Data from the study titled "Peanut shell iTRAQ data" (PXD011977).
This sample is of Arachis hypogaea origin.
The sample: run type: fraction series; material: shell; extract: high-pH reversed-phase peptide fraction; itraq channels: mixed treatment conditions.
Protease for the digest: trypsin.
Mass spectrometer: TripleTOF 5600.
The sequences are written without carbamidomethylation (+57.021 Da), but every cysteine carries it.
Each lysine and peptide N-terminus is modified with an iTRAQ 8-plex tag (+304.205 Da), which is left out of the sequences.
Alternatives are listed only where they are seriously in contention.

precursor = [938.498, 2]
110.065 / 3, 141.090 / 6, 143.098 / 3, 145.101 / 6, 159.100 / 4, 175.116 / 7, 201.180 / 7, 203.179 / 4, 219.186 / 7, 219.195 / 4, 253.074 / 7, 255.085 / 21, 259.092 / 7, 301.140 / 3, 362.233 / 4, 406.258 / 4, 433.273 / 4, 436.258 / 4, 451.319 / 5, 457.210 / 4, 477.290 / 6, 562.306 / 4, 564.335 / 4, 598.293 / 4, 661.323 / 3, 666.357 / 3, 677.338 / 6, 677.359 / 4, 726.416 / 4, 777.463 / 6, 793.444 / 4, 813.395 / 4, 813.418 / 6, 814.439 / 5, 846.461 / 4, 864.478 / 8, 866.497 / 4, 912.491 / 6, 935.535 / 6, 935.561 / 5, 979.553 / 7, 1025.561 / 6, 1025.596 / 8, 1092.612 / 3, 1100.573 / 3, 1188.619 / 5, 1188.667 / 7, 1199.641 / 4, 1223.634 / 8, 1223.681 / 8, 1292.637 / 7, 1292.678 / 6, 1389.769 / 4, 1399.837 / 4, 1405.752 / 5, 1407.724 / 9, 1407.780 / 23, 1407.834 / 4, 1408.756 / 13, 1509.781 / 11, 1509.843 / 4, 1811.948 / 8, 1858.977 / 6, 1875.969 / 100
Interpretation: GAEDVYGTFNVLMR (very likely)
Mods: only the fixed ones
Elemental formula: C76[13C]7H130N21[15N]O25S
Matched intensity: 6%
Bonds covered: 6 of 13
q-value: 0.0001
Neutral mass: 1874.981 Da
Order not fixed by the main ion series: Y6-M13
Fragment annotation: y1 at 175.116, b1 at 362.233, b2 at 433.273, b3 at 562.306, b4 at 677.338, y9 at 1100.573, y10 at 1199.641